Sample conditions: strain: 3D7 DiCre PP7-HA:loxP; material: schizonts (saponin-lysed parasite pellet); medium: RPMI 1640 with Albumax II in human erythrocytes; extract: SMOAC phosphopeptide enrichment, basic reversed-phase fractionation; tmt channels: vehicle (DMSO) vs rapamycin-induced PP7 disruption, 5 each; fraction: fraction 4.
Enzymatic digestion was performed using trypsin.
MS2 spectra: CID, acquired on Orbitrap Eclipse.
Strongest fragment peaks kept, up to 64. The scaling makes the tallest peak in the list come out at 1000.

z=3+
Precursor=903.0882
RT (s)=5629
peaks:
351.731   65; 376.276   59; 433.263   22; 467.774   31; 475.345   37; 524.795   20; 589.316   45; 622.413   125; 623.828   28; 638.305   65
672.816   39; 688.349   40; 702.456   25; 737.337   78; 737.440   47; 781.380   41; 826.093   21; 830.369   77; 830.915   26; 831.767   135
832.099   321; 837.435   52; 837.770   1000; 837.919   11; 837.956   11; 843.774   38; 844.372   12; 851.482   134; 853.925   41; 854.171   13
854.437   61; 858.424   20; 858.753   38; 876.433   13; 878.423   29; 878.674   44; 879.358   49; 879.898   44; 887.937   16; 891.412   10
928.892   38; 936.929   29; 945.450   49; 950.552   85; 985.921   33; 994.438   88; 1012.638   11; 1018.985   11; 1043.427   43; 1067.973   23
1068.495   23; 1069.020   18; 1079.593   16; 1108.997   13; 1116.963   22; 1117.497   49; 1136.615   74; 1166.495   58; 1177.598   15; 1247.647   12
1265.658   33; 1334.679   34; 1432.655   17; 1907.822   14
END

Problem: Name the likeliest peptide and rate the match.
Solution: (tmt)-K(tmt)DYS(ph)NES(ph)EGEVNDFVK(tmt)
Posterior probability: 0.99
Alternatives: n/a

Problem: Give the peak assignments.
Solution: 851.482 is y5 | 622.413 is y3 | 994.438 is b13-H3PO4++ | 950.552 is y6 | 737.337 is b8-H3PO4++ | 830.369 is b10-H3PO4++ | 1136.615 is y8 | 638.305 is b6++ | 351.731 is b2++ | 376.276 is y1 | 1166.495 is b15++ | 1117.497 is b15-H3PO4++ | 879.358 is b10++ | 737.440 is y4 | 589.316 is b6-H3PO4++ | 879.898 is b11-H3PO4++ | 1043.427 is b13++ | 672.816 is b7-H3PO4++ | 928.892 is b11++ | 475.345 is y2 | 1334.679 is y10-H3PO4 | 1265.658 is y9 | 985.921 is b12++ | 467.774 is b4-H3PO4++ | 936.929 is b12-H3PO4++ | 702.456 is b2 | 1067.973 is b14-H3PO4++ | 1116.963 is b14++ | 433.263 is b3++ | 524.795 is b5-H3PO4++ | 1432.655 is y10 | 1079.593 is y7 | 1907.822 is y14-H3PO4 | 1247.647 is y9-H2O

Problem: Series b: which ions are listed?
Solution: b2, b3, b6, b10, b11, b12, b13, b14 and b15.

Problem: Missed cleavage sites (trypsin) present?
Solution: Yes; the enzyme missed 1, after K1.